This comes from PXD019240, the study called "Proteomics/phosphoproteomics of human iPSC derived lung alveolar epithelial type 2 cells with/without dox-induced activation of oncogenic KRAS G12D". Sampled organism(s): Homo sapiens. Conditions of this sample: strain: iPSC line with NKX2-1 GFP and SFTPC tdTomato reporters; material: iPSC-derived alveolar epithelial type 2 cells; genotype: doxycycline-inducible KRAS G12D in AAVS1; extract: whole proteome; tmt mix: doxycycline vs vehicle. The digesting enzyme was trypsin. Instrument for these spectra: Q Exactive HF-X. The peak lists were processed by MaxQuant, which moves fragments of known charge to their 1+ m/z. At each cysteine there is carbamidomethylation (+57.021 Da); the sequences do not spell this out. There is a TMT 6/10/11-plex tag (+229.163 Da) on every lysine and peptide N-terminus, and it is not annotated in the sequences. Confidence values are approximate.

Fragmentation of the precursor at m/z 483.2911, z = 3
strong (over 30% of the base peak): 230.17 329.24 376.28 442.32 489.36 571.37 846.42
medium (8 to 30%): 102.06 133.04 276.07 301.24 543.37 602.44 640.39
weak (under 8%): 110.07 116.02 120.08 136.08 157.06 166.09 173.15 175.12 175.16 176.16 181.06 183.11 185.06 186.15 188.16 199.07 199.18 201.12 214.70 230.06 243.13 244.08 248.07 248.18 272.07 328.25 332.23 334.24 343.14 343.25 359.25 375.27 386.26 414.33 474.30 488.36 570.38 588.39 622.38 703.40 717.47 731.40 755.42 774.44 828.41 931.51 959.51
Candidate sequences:
  VLECDIIK (almost certain)
Mods: only the fixed ones | Elemental formula: C59[13C]8H116N12[15N]2O18S | Share of listed intensity explained: 85% | Cleavages seen: 7 of 7 | Precursor neutral mass: 1446.851 Da | Order not fixed by the main ion series: none
Ion assignments: [(102.06, "immonium E"), (133.04, "immonium C(cam)"), (230.17, "intact tag"), (243.13, "internal LE"), (248.07, "internal CD-CO"), (276.07, "internal CD"), (301.24, "a1"), (329.24, "b1"), (359.25, "y1-NH3"), (376.28, "y1"), (414.33, "a2"), (442.32, "b2"), (489.36, "y2"), (543.37, "a3"), (571.37, "b3"), (602.44, "y3"), (703.40, "a4"), (717.47, "y4"), (731.40, "b4"), (828.41, "b5-H2O"), (846.42, "b5"), (931.51, "a6"), (959.51, "b6")]